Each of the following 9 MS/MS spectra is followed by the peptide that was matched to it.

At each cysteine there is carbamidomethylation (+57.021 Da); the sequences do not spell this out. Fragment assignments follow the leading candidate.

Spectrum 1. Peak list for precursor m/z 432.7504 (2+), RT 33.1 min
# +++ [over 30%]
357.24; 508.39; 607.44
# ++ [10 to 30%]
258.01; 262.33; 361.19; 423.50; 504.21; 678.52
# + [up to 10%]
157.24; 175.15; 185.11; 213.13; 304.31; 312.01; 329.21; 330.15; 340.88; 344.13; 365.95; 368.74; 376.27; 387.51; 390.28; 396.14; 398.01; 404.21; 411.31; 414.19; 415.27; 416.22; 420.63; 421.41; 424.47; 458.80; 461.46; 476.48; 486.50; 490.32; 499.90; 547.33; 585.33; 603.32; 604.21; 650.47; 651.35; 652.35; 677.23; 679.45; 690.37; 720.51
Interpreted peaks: y(1) +R 175.15, y(2) +S 262.33, y(3) +V 361.19, y(4) +F 508.39, y(5) +V 607.44, y(6) +L 720.51, b(3) +SGL 258.01, b(4) +V 357.24, b(5) +F 504.21, b(6) +V 603.32, y(1)-18 157.24, y(4)-18 490.32, a(4) 329.21, parent-18(2+) 423.50, b(6) isotope 604.21
Proposed peptide: SGLVFVSR (prob. 99%)
PTMs: none
Formula: C39H65N11O11

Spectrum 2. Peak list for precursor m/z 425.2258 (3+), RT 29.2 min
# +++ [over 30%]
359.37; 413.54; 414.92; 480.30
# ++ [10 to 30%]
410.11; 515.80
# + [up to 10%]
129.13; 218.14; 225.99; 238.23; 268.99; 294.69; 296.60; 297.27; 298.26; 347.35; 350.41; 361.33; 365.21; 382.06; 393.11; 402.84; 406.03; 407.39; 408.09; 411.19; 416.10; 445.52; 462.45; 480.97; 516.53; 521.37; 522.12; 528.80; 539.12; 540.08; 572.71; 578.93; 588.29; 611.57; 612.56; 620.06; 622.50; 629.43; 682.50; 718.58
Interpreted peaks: y(2) +AK 218.14, y(4)(2+) +KE 238.23, y(5)(2+) +I 294.69, y(6)(2+) +E 359.37, y(8)(2+) +LE 480.30, y(9)(2+) +A 515.80, b(9)(2+) 528.80, y(6)-18(2+) 350.41, y(7)-18(2+) 414.92, b(2)-18 225.99, b(3)-18 297.27, b(4)-18 410.11, b(5)-18 539.12, b(4)-18 isotope 411.19, b(5)-18 isotope 540.08
Proposed peptide: ENALEEIKEAK (prob. 99%)
PTMs: none
Formula: C54H92N14O21

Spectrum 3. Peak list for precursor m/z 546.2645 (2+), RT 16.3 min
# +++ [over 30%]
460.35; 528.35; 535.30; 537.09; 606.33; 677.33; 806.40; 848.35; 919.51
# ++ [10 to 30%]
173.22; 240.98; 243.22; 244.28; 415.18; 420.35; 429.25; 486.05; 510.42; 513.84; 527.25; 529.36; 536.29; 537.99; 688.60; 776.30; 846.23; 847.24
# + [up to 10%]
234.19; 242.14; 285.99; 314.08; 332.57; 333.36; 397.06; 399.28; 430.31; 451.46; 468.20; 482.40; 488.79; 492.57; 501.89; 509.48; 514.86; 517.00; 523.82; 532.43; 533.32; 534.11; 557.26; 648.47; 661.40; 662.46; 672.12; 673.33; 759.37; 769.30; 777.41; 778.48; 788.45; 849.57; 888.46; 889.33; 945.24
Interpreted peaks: y(4) 420.35, y(5) +D 535.30, y(6) +A 606.33, y(7) +A 677.33, y(8) +E 806.40, y(9) +L 919.51, y(9)(2+) 460.35, b(2) +TA 173.22, b(4) +LE 415.18, b(6) +AA 557.26, b(8) +DS 759.37, y(9)-18(2+) 451.46, b(5)-18 468.20, parent-18(2+) 537.09
Proposed peptide: TALEAADSGEK (prob. 99%)
PTMs: none
Formula: C44H74N12O20

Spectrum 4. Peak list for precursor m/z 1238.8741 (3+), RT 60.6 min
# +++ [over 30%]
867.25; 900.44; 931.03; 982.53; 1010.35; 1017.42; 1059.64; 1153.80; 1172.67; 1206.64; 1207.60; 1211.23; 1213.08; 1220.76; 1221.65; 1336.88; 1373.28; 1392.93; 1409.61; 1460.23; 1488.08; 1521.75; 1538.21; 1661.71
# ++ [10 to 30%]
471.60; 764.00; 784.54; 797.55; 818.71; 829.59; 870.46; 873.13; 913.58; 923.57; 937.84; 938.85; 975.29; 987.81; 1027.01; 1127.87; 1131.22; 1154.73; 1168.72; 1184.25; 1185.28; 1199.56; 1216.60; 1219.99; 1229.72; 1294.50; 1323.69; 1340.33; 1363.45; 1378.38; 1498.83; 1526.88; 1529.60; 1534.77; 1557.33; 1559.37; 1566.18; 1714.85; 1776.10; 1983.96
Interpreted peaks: y(9) 1017.42, y(11) +CW 1363.45, y(14) +SNP 1661.71, y(21)(2+) 1153.80, y(22)(2+) +D 1211.23, y(25)(2+) +NSY 1392.93, y(28)(2+) +GSI 1521.75, b(10) 1131.22, b(11) +Y 1294.50, b(12) +D 1409.61, b(21)(2+) 1127.87, b(26)(2+) 1488.08, b(28)(2+) +VG 1566.18, y(15)-18 1714.85, y(16)-18(2+) 937.84, y(29)(2+) or b(28)-18(2+) 1557.33
Proposed peptide: WDNWAGSINSYDPGDGSCASNPCWYNVGLPNLK (prob. 90%)
PTMs: only the fixed ones
Formula: C163H228N44O53S2
Organism: Verticillium longisporum

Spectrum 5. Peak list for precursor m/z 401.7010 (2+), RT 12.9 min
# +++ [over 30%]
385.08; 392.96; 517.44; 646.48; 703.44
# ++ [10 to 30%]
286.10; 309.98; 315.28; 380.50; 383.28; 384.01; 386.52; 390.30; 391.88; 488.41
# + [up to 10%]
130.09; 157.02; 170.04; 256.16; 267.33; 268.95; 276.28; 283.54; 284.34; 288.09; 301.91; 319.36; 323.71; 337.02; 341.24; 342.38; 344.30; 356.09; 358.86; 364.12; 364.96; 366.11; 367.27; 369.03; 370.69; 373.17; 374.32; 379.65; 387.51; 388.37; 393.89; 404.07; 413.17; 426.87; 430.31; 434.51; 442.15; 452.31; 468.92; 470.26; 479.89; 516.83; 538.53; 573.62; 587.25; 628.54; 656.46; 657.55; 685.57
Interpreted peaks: y(3) +PAK 315.28, y(4) +D 430.31, y(5) +S 517.44, y(6) +E 646.48, y(7) +G 703.44, b(2) +VG 157.02, b(3) +E 286.10, b(4) +S 373.17, b(5) +D 488.41, b(7) +PA 656.46, b(5)-18 470.26, parent-18(2+) 392.96
Proposed peptide: VGESDPAK (prob. 99%)
PTMs: none
Formula: C33H55N9O14

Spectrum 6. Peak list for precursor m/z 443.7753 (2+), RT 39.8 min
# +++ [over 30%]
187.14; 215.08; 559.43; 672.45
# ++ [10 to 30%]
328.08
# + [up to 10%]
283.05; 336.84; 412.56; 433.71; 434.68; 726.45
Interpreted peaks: y(5) 559.43, y(6) +L 672.45, y(6)(2+) 336.84, b(2) +TL 215.08, b(3) +L 328.08, a(2) 187.14, parent-18(2+) 434.68
Proposed peptide: TLLPAMIK (prob. 90%)
PTMs: none
Formula: C41H75N9O10S

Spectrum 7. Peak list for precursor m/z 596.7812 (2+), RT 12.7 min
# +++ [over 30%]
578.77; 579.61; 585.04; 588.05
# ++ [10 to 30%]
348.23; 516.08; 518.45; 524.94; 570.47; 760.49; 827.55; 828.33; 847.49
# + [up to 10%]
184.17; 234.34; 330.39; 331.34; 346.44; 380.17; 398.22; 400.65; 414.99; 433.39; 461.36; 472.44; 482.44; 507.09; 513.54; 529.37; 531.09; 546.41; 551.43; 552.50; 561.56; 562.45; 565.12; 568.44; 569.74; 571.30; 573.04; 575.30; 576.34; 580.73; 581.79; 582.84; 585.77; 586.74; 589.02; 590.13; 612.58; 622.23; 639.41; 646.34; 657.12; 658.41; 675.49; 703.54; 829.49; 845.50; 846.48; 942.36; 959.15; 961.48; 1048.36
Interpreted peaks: y(2) +SK 234.34, y(3) +N 348.23, y(4) +I 461.36, y(5) +G 518.45, y(7) +GQ 703.54, y(8) +G 760.49, y(9) +S 847.49, y(11)(2+) +SN 524.94, y(12)(2+) +S 568.44, b(5) 433.39, b(8) +GGQ 675.49, b(10) +GI 845.50, y(3)-17 331.34, y(11)-18(2+) 516.08, b(7)-18 529.37, b(8)-17 658.41, b(10)-18 827.55, parent-18(2+) 588.05, b(10) isotope 846.48
Proposed peptide: GSSNSGGQGINSK (prob. 99%)
PTMs: none
Formula: C45H77N17O21
Organism: Verticillium longisporum

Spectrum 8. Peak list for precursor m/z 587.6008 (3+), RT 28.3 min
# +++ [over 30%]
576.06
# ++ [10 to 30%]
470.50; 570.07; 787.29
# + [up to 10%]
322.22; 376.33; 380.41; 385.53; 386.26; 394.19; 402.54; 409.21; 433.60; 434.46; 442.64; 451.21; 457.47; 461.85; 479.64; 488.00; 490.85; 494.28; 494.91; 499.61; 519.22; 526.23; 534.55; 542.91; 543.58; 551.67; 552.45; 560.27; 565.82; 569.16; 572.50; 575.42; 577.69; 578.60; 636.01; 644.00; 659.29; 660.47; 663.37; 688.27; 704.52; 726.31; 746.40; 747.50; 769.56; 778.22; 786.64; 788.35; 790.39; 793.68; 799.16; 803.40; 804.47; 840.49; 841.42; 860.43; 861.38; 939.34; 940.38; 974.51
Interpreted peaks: y(5) 659.29, y(6) +S 746.40, y(7) +G 803.40, y(8) +G 860.43, y(9) +N 974.51, b(6) 688.27, b(8)(2+) +VN 451.21, b(7) or y(14)(2+) 787.29, y(5) isotope 660.47, y(6) isotope 747.50, y(8) isotope 861.38
Proposed peptide: STFHTNVNGGSSDYFK (prob. 99%)
PTMs: none
Formula: C77H109N21O27

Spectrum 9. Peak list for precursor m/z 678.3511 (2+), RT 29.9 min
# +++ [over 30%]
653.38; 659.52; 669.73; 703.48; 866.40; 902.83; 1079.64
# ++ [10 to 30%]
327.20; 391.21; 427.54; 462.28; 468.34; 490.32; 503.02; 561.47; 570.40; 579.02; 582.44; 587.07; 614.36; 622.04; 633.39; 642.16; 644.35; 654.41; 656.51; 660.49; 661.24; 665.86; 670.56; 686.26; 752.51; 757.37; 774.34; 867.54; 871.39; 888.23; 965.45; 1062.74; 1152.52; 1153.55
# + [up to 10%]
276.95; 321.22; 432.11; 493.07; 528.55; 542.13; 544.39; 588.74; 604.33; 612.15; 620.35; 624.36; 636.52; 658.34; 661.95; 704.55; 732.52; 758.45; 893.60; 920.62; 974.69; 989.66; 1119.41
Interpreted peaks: y(4) 468.34, y(5) +N 582.44, y(6) +A 653.38, y(6)(2+) 327.20, y(7) +V 752.51, y(8) +N 866.40, y(9) +V 965.45, y(10) +N 1079.64, y(11)(2+) +Y 622.04, b(3) +LYN 391.21, b(4) +V 490.32, b(5) +N 604.33, b(6) +V 703.48, b(7) +A 774.34, b(9) +NT 989.66, b(10) +Y 1152.52, b(7)-17 757.37, b(8)-17 871.39, a(4) 462.28, parent-18(2+) 669.73, y(6) isotope 654.41, b(6) isotope 704.55, b(7)-17 isotope 758.45, y(8) isotope 867.54
Proposed peptide: LYNVNVANTYGK (prob. 99%)
PTMs: none
Formula: C61H94N16O19

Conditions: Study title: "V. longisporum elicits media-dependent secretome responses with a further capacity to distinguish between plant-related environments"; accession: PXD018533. The biological source of the sample is Verticillium longisporum. Supernatant proteins precipitated with TCA/acetone, separated by 12% SDS-PAGE, lanes cut into ten slices, in-gel trypsin digestion; C18 PepMap nano-LC with LTQ Velos Pro MS/MS; Proteome Discoverer Sequest/Mascot search, spectral counting. Sample conditions: strain: Vl43; material: culture supernatant (exoproteome); medium: simulated xylem medium; time: 4 days in test medium after 4 days pre-culture. Proteolytic enzyme: trypsin. The peptide ions were fragmented by CID; the mass spectrometer was LTQ Orbitrap Velos. The fragment scans are low resolution (about ±0.5 m/z).